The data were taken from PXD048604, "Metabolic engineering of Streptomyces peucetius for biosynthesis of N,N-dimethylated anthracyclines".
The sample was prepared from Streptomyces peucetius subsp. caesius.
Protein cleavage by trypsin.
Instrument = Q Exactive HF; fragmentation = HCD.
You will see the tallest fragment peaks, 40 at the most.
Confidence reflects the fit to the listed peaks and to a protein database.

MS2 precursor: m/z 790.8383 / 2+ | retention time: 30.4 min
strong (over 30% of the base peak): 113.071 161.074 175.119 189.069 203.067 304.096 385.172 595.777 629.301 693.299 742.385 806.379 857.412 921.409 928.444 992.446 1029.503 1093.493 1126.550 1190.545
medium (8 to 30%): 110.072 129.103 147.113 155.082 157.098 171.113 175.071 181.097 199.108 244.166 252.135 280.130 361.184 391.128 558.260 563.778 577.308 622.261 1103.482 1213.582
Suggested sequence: GMDSPTADIANM[Oxidation]GER (near certain, 99%)
PTMs: oxidation on M12; Molecular formula: C61H101N19O26S2; Precursor mass error: +0.9 ppm; Matched intensity: 83%; Order not fixed by the main ion series: G1-M2, N11-M12, G13-E14
Interpreted peaks: a2 (161.074), internal-PT-CO (171.113), internal-DS-CO (175.071), y1 (175.119), internal-PT-H2O (181.097), b2 (189.069), internal-PT (199.108), internal-DS (203.067), b3 (304.096), y3 (361.184), internal-PTAD (385.172), b4 (391.128), y5-CH4SO (558.260), y11-CH4SO²⁺ (563.778), y11²⁺ (595.777), y5 (622.261), y6-CH4SO (629.301), y6 (693.299), y7-CH4SO (742.385), y7 (806.379), y8-CH4SO (857.412), y8 (921.409), y9-CH4SO (928.444), y9 (992.446), y10 (1093.493), y11-CH4SO (1126.550), y11 (1190.545), y12-CH4SO (1213.582)